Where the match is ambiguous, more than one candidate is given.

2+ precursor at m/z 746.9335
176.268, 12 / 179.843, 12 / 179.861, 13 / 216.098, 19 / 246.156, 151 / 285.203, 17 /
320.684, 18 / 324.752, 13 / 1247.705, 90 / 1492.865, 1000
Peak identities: y(2) +AR at 246.156, b(2) +KR at 285.203, b(11) at 1247.705, parent at 1492.865
Top hit: KRPNVVPIVEDAR
Certainty: 0.60

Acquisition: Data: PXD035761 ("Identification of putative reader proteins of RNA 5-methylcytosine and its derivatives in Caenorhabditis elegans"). Sample organism: Caenorhabditis elegans. Conditions of this sample: material: whole worm lysate, RNA bait pulldown; time: gravid adult; medium: NGM plates with E. coli HB101. Digestion enzyme: trypsin. Instrument: Q Exactive. Fragment m/z values are singly charged equivalents where a charge could be assigned, and as recorded otherwise.